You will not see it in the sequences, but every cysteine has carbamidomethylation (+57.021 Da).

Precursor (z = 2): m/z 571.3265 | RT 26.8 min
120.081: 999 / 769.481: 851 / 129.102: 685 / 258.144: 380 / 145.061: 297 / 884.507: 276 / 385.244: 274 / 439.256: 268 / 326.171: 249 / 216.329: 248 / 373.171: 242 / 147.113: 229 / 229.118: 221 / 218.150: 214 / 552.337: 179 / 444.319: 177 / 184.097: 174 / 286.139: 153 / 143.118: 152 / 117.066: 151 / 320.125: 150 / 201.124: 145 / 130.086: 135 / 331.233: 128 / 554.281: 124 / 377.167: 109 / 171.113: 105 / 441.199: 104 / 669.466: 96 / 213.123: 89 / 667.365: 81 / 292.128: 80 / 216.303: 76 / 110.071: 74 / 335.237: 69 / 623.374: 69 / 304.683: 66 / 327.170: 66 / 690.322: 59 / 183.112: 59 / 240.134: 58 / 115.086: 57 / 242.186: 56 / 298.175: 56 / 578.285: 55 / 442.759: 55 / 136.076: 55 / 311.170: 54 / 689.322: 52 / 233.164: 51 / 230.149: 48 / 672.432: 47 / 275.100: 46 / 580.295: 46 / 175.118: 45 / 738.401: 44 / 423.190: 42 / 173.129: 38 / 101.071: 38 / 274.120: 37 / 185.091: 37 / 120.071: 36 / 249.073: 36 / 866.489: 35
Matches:
* SGLDPK[Succinyl]LLAK (prob. 0.99)
Modifications: succinylation on K6 | Elemental formula: C51H88N12O17 | Theoretical neutral mass: 1140.6390 Da | Mass error: -0.5 ppm | Matched intensity: 59% | Backbone bonds with an ion: 8 of 9 | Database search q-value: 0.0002 | Order not shown by the fragments: S1-G2
Identified fragments: 147.11 is y1+, 218.15 is y2+, 331.23 is y3+, 444.32 is y4+, 672.43 is y5+, 769.48 is y6+, 385.24 is y6++, 884.51 is y7+, 442.76 is y7++, 145.06 is b2+, 258.14 is b3+, 373.17 is b4+, 129.10 is y1-H2O+, 130.09 is y1-NH3+, 201.12 is y2-NH3+, 866.49 is y7-H2O+, 240.13 is b3-H2O+, 117.07 is a2+, 230.15 is a3+, 286.14 is internal GLD, 326.17 is internal LDP, 439.26 is internal PK[Succinyl]L, 441.20 is internal DPK[Succinyl], 552.34 is internal PK[Succinyl]LL, 554.28 is internal LDPK[Succinyl], 623.37 is internal PK[Succinyl]LLA

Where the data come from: Sample from Mus musculus. Brain tissue lysed in urea buffer with nicotinamide and trichostatin A, trypsin-digested, succinyllysine peptides enriched with antibody beads, C18 ZipTip desalting; EASY-nLC 1200 reverse-phase gradient, Q Exactive HF(-X) data-dependent HCD, label-free quantification. Sample details: strain: C57BL/6; material: brain tissue; treatment: sham (saline injection); time: 3 days after surgery; extract: succinyllysine-enriched peptides. The proteins had been digested by trypsin. The spectra come from Q Exactive HF, and fragmentation was by HCD.